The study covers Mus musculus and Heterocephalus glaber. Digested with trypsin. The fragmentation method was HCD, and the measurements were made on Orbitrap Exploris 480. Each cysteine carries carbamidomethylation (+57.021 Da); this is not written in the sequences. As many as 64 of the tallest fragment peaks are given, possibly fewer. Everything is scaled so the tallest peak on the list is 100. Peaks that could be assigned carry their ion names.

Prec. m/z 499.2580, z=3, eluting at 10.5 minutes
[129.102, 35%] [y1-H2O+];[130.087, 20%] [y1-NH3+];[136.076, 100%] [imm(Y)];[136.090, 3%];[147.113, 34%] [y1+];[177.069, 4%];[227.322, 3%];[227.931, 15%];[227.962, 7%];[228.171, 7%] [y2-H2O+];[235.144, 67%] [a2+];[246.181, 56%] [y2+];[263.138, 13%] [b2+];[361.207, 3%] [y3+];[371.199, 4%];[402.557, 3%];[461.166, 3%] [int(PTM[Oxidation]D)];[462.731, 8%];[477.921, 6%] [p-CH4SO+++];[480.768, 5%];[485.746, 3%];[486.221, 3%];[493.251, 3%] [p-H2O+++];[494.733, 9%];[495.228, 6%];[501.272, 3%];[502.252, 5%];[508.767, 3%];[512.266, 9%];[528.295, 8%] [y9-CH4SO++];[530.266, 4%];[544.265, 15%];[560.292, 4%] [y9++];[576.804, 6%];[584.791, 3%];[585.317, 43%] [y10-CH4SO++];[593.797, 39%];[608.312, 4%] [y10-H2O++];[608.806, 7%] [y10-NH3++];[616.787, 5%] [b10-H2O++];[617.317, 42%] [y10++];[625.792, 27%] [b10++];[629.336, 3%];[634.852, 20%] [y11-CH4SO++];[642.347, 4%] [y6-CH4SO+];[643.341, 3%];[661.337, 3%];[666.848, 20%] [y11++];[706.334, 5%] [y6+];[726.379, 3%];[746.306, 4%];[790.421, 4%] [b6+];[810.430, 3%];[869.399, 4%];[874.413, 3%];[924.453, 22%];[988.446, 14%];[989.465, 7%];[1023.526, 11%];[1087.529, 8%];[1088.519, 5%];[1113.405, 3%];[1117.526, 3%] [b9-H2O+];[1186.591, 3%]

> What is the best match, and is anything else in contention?
YVNKREPTM[Oxidation]DVK
Match probability: 99%

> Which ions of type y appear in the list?
y1, y2, y3, y6, y9, y10 and y11.

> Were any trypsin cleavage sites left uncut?
The enzyme failed to cut after K4 and R5, giving a count of 2.